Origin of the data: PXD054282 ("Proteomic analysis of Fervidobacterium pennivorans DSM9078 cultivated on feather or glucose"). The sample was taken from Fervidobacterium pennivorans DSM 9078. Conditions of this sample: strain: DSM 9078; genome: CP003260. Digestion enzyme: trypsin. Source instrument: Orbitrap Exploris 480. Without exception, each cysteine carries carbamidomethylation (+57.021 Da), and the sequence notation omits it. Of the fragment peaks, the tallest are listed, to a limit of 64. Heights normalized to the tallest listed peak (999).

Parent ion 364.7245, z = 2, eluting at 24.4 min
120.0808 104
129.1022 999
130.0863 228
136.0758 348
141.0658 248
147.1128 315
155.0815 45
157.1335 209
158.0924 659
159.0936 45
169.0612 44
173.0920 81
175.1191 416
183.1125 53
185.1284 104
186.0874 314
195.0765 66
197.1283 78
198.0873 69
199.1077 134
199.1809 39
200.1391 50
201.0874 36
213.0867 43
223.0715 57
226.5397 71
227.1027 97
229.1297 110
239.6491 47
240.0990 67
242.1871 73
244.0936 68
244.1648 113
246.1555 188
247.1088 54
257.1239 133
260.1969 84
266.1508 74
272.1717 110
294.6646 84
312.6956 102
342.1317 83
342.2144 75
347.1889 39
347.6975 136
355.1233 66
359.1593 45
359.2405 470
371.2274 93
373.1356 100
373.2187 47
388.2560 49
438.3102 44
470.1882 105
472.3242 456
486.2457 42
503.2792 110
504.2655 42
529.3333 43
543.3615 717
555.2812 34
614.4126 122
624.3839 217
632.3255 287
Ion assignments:
- y1+ +R, 175.1191
- y2+ +A, 246.1555
- y3+ +L, 359.2405
- y4+ +I, 472.3242
- y5+ +A, 543.3615
- b2+ +NA, 186.0874
- b3+ +A, 257.1239
- y3-NH3+, 342.2144
- b2-NH3+, 169.0612
- b3-NH3+, 240.0990
- a2+, 158.0924
- a3+, 229.1297
- a2+ isotope, 159.0936
Ranked matches:
#1 NAAILAR | almost certain
Monoisotopic mass: 727.4341 Da; Backbone bonds with an ion: 5 of 6; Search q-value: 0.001; From protein: DUF4390 domain-containing protein (Ferpe_2048, H9UF02); Residues the ladder does not order: N1-A2